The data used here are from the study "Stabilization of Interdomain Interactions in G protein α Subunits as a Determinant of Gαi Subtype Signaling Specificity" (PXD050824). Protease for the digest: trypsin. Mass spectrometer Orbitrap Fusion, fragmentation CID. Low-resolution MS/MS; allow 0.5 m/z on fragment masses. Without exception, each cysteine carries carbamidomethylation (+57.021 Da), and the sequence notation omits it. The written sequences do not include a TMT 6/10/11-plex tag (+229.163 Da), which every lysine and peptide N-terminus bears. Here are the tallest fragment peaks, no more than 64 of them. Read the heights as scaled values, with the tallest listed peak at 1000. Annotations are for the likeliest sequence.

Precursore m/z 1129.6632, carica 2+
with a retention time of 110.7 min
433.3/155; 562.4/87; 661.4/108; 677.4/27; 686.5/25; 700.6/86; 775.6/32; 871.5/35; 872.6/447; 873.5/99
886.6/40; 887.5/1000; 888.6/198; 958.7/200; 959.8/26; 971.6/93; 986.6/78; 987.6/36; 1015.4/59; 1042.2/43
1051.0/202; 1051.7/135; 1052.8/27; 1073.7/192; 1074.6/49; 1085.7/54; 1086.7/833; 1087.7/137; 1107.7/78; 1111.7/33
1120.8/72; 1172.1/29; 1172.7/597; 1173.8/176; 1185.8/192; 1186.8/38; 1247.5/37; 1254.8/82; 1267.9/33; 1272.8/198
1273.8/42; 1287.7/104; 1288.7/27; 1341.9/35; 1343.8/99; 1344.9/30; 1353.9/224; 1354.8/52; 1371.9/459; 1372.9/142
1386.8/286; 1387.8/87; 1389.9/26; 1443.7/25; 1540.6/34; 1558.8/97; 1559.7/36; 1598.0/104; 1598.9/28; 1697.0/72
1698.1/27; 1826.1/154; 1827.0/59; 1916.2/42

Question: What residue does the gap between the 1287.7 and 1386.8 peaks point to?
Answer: Peak-to-peak difference 99.1; matches valine (V), residue mass 99.1.

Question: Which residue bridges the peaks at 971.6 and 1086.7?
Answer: The interval measures 115.1 and matches aspartate (D), residue mass 115.0.

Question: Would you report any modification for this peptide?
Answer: None.

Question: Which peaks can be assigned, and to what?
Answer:
y2 +GK: 433.3
y3 +E: 562.4
y4 +V: 661.4
y6 +PE: 887.5
y7 +V: 986.6
y8 +S: 1073.7
y9 +V: 1172.7
y10 +D: 1287.7
y11 +V: 1386.8
y13 +GD: 1558.8
y14 +K: 1916.2
y14 2+: 958.7
b2 +IK: 700.6
b4 +GD: 872.6
b5 +V: 971.6
b6 +D: 1086.7
b7 +V: 1185.8
b8 +S: 1272.8
b9 +V: 1371.9
b9 2+: 686.5
b11 +PE: 1598.0
b12 +V: 1697.0
b13 +E: 1826.1
b8-H2O: 1254.8
b9-H2O: 1353.9
a9: 1343.8
parent-H2O 2+: 1120.8
b4 isotope: 873.5
y6 isotope: 888.6
y7 isotope: 987.6
y8 isotope: 1074.6
b6 isotope: 1087.7
y9 isotope: 1173.8
b7 isotope: 1186.8
b8 isotope: 1273.8
y10 isotope: 1288.7
b9 isotope: 1372.9
y11 isotope: 1387.8
y13 isotope: 1559.7
b11 isotope: 1598.9
b12 isotope: 1698.1
b13 isotope: 1827.0

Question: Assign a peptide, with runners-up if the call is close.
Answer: IKGDVDVSVPEVEGK, probability 99%

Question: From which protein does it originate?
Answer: Neuroblast differentiation-associated protein AHNAK (AHNAK, Q09666), residues 2467 to 2481.

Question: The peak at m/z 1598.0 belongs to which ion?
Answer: The annotation at m/z 1598.0 is b11, which stands for the first 11 residues (IKGDVDVSVPE), charge 1+.

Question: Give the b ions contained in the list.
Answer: b2, b4, b5, b6, b7, b8, b9, b11, b12 and b13.